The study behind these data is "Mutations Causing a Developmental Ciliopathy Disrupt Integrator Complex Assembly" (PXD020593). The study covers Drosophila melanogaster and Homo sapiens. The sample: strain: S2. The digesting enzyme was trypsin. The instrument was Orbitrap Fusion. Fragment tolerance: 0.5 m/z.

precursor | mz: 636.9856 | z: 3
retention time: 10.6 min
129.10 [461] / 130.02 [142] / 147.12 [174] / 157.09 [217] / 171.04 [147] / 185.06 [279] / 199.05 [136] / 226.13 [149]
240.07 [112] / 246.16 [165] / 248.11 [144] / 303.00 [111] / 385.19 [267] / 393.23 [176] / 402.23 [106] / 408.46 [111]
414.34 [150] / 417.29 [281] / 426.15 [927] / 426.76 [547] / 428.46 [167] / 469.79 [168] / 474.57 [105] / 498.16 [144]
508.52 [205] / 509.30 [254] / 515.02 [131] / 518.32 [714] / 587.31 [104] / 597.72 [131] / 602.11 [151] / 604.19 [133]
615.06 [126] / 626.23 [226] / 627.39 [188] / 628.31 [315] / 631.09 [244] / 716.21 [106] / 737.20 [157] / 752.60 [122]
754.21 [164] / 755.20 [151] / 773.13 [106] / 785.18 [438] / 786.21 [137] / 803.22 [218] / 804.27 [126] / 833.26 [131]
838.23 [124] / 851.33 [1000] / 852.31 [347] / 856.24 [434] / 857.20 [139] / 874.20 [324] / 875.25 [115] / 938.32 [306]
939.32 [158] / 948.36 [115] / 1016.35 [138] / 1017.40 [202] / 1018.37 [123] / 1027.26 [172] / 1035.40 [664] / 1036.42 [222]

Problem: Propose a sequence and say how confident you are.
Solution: TPTSQSGGSAPSPQQIHTK (confident)

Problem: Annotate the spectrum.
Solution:
147.12 y1
171.04 a2
199.05 b2
248.11 y2
385.19 y3
393.23 b9-H2O 2+
402.23 b9 2+
426.15 y7 2+
469.79 y8 2+
498.16 y4
518.32 y9 2+
602.11 b6
626.23 y5
716.21 b8
754.21 y6
785.18 b9-H2O
786.21 b9-H2O isotope
803.22 b9
804.27 b9 isotope
851.33 y7
852.31 y7 isotope
856.24 y17 2+ or b10-H2O
874.20 b10
875.25 b10 isotope
938.32 y8
939.32 y8 isotope
1035.40 y9
1036.42 y9 isotope